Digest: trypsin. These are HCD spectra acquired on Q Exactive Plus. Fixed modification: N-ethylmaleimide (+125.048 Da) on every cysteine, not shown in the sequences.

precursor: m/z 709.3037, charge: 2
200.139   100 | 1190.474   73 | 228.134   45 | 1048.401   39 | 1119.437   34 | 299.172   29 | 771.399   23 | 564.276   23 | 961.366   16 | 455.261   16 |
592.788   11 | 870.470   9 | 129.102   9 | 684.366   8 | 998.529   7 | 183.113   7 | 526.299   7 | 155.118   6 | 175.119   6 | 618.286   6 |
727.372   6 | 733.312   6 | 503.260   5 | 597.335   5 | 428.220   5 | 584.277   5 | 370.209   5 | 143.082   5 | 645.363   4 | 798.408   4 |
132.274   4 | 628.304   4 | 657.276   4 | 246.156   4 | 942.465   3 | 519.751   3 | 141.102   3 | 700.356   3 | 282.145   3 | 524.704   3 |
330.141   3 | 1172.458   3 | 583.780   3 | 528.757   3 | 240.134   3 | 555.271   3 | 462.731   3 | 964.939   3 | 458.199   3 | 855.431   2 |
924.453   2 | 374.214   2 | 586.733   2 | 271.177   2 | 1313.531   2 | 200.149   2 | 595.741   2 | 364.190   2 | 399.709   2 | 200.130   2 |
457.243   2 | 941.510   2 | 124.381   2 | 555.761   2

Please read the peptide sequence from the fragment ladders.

Given a precursor m/z of 709.3037 and a charge of 2+, the neutral mass equals 1416.593 Da.

Reading from the C-terminal end, the y series starts at water plus a proton (19.018):
y1 175.119: +156.101 = R
y2 246.156: +71.037 = A
y3 374.214: +128.058 = Q
y4 503.260: +129.046 = E
y5 618.286: +115.026 = D
y6 733.312: +115.026 = D
y7 961.366: +228.054 = C(+125.05)
y8 1048.401: +87.035 = S
y9 1119.437: +71.036 = A
y10 1190.474: +71.037 = A
Difference between MH+ and the last y ion: 227.13 = perhaps A + R, or L/I + N, or Q + V (order unknown)

b fragments, read from the N-terminus, starting with one proton (1.007):
b2 228.134: +227.127 = perhaps A + R, or L/I + N, or Q + V (order unknown)
b3 299.172: +71.038 = A
b4 370.209: +71.037 = A
b5 457.243: +87.034 = S
b 1172.458: +715.215 = residues left unassigned
What is left from the last b ion to MH+ less water: 227.13 = perhaps A + R, or L/I + N, or Q + V (order unknown)

Putting the steps together: {227.127}AASCDDEQAR. This is not a full sequence.

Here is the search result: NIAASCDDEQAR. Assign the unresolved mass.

NI weighs 227.127, for the gap of 227.127.
Its calculated mass is 1416.594 Da, and the precursor gives 1416.593.

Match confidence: firm
Fragment ions:
200.139  a2
1190.474  y10
228.134  b2
1048.401  y8
1119.437  y9
299.172  b3
961.366  y7
175.119  y1
618.286  y5
733.312  y6
503.260  y4
370.209  b4
143.082  internal AA
246.156  y2
282.145  b3-NH3
524.704  y8++
1172.458  b10
374.214  y3
586.733  y10-H2O++
271.177  a3
595.741  y10++
457.243  b5